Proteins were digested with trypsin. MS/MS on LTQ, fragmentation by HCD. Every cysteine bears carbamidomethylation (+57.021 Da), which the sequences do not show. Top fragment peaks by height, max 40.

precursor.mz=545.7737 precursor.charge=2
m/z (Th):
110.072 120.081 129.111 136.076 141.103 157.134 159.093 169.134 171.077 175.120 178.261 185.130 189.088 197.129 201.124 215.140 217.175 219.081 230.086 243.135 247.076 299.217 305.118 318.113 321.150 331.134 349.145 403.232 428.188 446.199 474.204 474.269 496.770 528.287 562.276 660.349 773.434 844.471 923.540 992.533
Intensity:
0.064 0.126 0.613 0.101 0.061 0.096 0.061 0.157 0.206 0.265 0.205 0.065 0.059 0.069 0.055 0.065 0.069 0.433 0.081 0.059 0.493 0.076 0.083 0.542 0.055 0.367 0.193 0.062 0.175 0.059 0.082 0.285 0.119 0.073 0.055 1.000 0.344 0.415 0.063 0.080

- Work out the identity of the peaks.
  y5 = 660.349; b3 = 318.113; b2 = 247.076; a2 = 219.081; y7 = 844.471; y6 = 773.434; y4 = 474.269; y1 = 175.120; int. AI-CO = 157.134; int. AI = 185.130; y3 = 403.232; immonium W = 159.093

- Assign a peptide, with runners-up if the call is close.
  {"DMAIWAIDR": 0.99}

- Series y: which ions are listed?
  y1, y3, y4, y5, y6 and y7.

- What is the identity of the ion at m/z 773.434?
  That peak, m/z 773.434, is y6: the last 6 residues (IWAIDR), charge 1+.

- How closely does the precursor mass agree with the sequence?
  The calculated m/z comes out at 545.7711, for an error of +4.7 ppm.

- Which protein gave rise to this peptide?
  Probable acetamidase/formamidase protein (RHE_PB00087, Q2K214), residues 106 to 114.